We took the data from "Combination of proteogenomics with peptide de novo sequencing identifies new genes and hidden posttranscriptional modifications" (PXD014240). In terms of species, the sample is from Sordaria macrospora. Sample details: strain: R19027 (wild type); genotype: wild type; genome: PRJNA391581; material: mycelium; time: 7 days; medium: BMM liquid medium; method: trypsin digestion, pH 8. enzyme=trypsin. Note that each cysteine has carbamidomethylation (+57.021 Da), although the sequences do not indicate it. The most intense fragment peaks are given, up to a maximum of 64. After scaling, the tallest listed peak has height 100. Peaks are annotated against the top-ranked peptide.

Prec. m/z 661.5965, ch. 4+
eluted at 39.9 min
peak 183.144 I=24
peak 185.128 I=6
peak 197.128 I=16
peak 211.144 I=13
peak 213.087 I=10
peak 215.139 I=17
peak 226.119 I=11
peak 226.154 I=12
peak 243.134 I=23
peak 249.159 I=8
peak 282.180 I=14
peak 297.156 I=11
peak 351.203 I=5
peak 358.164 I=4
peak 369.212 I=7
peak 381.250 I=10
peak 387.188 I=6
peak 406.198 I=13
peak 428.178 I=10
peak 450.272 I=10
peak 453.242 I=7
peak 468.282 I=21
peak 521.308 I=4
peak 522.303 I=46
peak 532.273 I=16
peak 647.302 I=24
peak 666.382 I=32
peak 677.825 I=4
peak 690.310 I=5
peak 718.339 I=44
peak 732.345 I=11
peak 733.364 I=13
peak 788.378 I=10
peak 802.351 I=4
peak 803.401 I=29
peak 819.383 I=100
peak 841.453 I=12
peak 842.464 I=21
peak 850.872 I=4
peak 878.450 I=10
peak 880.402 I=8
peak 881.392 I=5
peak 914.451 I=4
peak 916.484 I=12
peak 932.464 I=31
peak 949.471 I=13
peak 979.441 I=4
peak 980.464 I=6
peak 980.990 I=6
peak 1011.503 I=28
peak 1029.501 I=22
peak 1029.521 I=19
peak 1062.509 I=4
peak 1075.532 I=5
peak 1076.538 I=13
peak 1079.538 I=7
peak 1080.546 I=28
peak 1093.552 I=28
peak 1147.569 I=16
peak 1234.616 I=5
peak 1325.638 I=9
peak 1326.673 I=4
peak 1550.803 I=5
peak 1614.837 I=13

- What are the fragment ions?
  532.273 is y4, 647.302 is y5 +D, 718.339 is y6 +A, 819.383 is y7 +T, 932.464 is y8 +L, 1029.521 is y9 +P, 1550.803 is y14, 197.128 is b2 +VP, 381.250 is b4 +IA, 468.282 is b5 +S, 666.382 is b7 +PT, 878.450 is b9 +PD, 1093.552 is b11 +SQ, 1614.837 is b16, 387.188 is y3-NH3, 802.351 is y7-NH3, 914.451 is y8-H2O, 1011.503 is y9-H2O, 980.990 is y18-NH3^2, 1079.538 is y20-H2O^2, 450.272 is b5-H2O, 1075.532 is b11-H2O, 1076.538 is b11-NH3, 185.128 is IA internal, 211.144 is PI internal, 213.087 is PD internal, 215.139 is LT internal, 226.119 is QP internal, 226.154 is PK internal, 282.180 is PIA internal, 297.156 is PQA internal, 369.212 is PIAS internal, 428.178 is PDSQ internal, 522.303 is PKPQA internal

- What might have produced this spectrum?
  VPIASPTPDSQPKPQAPLTADQQEK
Match confidence: firm